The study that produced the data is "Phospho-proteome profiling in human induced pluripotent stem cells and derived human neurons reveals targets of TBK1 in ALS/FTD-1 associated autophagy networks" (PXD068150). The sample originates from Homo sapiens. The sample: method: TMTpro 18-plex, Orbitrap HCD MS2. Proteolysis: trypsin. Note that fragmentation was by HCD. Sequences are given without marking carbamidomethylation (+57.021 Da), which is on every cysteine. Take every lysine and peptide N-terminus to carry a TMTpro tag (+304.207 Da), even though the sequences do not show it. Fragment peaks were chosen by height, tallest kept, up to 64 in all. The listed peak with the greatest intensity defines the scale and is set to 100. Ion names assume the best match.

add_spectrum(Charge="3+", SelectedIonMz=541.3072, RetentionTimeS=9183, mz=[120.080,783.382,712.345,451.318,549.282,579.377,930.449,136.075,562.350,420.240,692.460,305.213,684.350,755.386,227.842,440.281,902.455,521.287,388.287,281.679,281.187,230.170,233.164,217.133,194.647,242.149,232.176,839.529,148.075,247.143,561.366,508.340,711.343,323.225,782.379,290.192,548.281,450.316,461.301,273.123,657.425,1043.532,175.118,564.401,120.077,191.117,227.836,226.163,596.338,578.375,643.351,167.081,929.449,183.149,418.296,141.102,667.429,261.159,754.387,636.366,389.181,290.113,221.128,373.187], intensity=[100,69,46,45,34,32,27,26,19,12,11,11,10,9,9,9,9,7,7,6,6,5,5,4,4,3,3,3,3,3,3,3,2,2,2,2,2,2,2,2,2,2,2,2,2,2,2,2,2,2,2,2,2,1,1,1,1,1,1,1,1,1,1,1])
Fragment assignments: 451.32 -> y1, 226.16 -> y1^2, 579.38 -> y2, 290.19 -> y2^2, 692.46 -> y3, 839.53 -> y4, 420.24 -> b1, 549.28 -> b2, 712.35 -> b3, 783.38 -> b4, 930.45 -> b5, 1043.53 -> b6, 561.37 -> y2-18, 562.35 -> y2-17, 281.68 -> y2-17^2, 521.29 -> a2, 684.35 -> a3, 755.39 -> a4, 902.46 -> a5, 233.16 -> int FL-28, 242.15 -> int LQ, 261.16 -> int FL, 120.08 -> F immonium, 136.08 -> Y immonium, 305.21 -> tag ion
Peptide: DEYAFLQK
Confidence in the match: almost certain
Precursor error: -0.7 ppm
Matched intensity: 83%
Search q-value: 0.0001
Protein's organism: Homo sapiens
Observed mass: 1620.900 Da
Order taken from the database: none